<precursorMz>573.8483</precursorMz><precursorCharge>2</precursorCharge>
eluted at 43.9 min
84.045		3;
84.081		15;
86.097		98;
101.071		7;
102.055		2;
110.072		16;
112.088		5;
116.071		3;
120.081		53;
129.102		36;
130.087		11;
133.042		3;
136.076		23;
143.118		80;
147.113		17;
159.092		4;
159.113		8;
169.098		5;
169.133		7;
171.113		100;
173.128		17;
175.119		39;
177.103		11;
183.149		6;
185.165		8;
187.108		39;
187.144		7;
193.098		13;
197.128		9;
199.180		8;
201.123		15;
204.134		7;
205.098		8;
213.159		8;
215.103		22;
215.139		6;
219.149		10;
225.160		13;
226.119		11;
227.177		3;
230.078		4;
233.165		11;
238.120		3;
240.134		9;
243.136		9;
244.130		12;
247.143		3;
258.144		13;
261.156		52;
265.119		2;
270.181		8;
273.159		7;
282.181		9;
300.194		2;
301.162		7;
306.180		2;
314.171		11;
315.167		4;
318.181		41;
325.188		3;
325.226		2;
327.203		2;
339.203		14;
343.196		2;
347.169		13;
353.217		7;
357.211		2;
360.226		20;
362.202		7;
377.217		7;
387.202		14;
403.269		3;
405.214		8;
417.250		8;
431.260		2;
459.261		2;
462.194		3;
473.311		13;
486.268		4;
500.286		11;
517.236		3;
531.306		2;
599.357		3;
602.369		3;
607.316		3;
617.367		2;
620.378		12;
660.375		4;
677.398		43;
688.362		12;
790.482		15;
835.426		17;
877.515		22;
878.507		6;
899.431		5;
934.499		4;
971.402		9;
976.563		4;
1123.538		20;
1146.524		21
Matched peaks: 84.081 (immonium K-17), 86.097 (immonium L/I), 120.081 (immonium F), 129.102 (y1-18), 130.087 (y1-17), 143.118 (a2), 147.113 (y1), 159.113 (int(VS-28)), 169.098 (int(VS-18)), 171.113 (b2), 173.128 (int(SI-28)), 177.103 (int(GF-28)), 185.165 (int(LV-28)), 187.108 (int(VS)), 201.123 (int(SI)), 205.098 (int(GF)), 213.159 (int(LV)), 240.134 (int(AVS-18)), 244.130 (y2-17), 258.144 (int(AVS)), 261.156 (y2), 270.181 (b3), 282.181 (int(VSI-18)), 300.194 (int(VSI)), 318.181 (int(IGF)), 327.203 (int(LVN)), 339.203 (y6^2), 343.196 (y3-17), 357.211 (b4), 360.226 (y3), 405.214 (int(SIGF)), 417.250 (int(GFLV)), 473.311 (y4), 620.378 (y5), 660.375 (y6-17), 677.398 (y6), 790.482 (y7), 877.515 (y8)
Interpretation: VAVSIGFLVNK
Confidence in the match: high, 99%
Could also be: none
PTMs: none; Molecular formula: C54H91N13O14; Calculated mass: 1145.6808 Da; Error: +1.0 ppm; Share of listed intensity explained: 64%; Bonds covered: 9 of 10; Source protein: Inositol monophosphatase 1 (Impa1, O55023); Location: 105-115; Protein's organism: Mus musculus; Precursor neutral mass: 1145.682 Da; Termini: one end was not made by the enzyme; Order taken from the database: V1-A2

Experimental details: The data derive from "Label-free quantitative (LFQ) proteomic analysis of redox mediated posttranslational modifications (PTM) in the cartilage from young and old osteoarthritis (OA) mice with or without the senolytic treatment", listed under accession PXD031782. Sample from Mus musculus. Protein digestion was performed with trypsin. The measurements were made on Q Exactive HF.